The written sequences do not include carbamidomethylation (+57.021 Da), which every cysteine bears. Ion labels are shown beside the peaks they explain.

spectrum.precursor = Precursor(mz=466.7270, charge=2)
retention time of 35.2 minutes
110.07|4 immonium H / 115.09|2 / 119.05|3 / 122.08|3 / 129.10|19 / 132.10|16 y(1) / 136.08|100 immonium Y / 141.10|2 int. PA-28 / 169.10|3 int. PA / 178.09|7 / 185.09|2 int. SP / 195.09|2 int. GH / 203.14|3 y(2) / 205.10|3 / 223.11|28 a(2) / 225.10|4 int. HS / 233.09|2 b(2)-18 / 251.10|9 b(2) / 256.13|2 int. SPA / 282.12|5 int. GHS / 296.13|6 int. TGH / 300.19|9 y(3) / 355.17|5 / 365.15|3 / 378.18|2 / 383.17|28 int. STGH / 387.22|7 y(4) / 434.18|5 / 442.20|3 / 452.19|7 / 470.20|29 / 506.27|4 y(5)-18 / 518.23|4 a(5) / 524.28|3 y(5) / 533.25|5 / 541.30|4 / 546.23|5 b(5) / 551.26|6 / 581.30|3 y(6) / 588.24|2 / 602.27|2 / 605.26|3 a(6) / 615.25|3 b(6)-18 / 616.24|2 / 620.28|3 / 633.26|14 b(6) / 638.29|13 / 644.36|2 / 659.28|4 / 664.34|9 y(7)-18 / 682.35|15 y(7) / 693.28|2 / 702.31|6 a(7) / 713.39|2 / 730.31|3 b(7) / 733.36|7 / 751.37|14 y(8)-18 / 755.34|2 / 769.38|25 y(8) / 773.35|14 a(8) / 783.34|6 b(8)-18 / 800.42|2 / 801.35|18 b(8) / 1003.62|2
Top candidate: YSTGHSPAL [very high]
Mods: none
Intensity explained: 72%
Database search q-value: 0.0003
Protein: Proline-rich protein 12 (PRR12, Q9ULL5)
Position in protein: 533-541
Observed mass: 931.439 Da

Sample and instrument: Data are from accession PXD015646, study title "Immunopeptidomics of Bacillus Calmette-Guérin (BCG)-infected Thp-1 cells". The sample: organism: Homo sapiens infected with Mycobacterium bovis BCG; strain: THP-1; material: macrophage-like cells (PMA-differentiated); treatment: infection with BCG-GFP; extract: HLA class I-bound peptides (W6/32 immunoprecipitation); fraction: pooled odd HPLC fractions. Peptides analyzed as is, no protease digest. Instrument for these spectra: Orbitrap Fusion Lumos.